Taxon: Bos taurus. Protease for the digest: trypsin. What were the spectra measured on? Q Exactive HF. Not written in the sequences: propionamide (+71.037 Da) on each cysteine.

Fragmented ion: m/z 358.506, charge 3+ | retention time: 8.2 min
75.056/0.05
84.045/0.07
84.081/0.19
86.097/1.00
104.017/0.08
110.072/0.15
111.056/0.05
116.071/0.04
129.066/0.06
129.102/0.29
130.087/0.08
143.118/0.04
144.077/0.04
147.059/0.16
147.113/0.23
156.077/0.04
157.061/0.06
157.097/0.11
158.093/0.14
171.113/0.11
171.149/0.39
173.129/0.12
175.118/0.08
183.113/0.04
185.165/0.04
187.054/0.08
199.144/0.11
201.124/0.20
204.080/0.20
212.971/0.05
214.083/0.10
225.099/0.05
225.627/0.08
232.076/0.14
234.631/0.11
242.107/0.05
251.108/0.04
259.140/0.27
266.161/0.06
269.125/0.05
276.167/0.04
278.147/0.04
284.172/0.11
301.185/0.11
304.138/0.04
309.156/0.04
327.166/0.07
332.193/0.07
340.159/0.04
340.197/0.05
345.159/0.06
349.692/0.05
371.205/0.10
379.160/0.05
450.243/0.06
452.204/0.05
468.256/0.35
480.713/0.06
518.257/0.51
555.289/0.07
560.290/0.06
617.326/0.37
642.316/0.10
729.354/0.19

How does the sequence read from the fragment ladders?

Since the precursor at m/z 358.506 has charge 3+, its neutral mass is 1072.496 Da.

y ions: C-terminus first, starting mass water plus a proton (19.018):
y1 147.113: +128.095 = K
y2 284.172: +137.059 = H
y3 371.205: +87.033 = S
y4 468.256: +97.051 = P
y5 555.289: +87.033 = S
y6 642.316: +87.027 = S
y7 729.354: +87.038 = S
Subtracting the last y ion from MH+: 344.15 = unidentified residues

Series: b; read from: N-terminus; start: a proton (1.007):
b2 171.113: +170.106 = a mass that would fit A + V, or G + L/I
b3 345.159: +174.046 = C(+71.04)

These singly charged ions give only part of the sequence: [170.106 Da]CSSSPSHK.

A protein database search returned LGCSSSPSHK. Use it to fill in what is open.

170.106 Da is LG, whose residues add up to 170.106.
Peptide mass: 1072.497 Da (calculated).

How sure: 99%
Identified fragments:
ion	m/z
y1	147.11
y2	284.17
y3	371.21
y4	468.26
y4++	234.63
y5	555.29
y5++	278.15
y6	642.32
y7	729.35
y8++	452.20
y9++	480.71
b2	171.11
b3	345.16
y1-H2O	129.10
y1-NH3	130.09
y2-H2O	266.16
y4-H2O	450.24
y4-H2O++	225.63
a2	143.12
imm(K-NH3)	84.08
imm(L/I)	86.10
imm(H)	110.07